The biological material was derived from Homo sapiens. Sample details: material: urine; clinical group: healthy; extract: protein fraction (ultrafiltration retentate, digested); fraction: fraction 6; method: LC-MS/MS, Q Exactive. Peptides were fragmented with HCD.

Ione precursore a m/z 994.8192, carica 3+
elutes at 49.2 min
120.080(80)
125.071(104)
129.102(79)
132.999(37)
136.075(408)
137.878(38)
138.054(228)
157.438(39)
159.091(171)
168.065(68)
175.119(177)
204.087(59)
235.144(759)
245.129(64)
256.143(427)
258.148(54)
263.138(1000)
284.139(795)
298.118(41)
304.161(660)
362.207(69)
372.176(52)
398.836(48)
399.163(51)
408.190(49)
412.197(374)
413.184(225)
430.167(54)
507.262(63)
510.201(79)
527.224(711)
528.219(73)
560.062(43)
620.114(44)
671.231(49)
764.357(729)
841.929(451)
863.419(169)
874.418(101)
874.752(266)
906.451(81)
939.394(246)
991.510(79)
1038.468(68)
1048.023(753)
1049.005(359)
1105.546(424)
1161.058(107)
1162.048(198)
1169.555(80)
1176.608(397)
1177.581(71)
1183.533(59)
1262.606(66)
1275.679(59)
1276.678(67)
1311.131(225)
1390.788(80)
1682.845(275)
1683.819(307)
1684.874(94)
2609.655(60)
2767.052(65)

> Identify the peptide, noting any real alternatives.
YVVPWQDPWEPFYVAGGKVPTFDER [99%]

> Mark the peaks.
F immonium: 120.08
Y immonium: 136.08
W immonium: 159.09
y1: 175.12
a2: 235.14
b2-H2O: 245.13
int PW-CO: 256.14
b2: 263.14
int PW: 284.14
y2: 304.16
b3: 362.21
int DPW: 399.16
int PFY: 408.19
int PWQ: 412.20
int PWE: 413.18
int PFYV: 507.26
int PWQD: 527.22
y6: 764.36
y15++: 841.93
y7: 863.42
y22+++: 874.42
y22+++ isotope: 874.75
y16++: 906.45
y8: 991.51
y18++: 1048.02
y10: 1105.55
y20-NH3++: 1161.06
y20++: 1169.56
y11: 1176.61
y21++: 1262.61
y12: 1275.68
y12 isotope: 1276.68
y22++: 1311.13
y15: 1682.85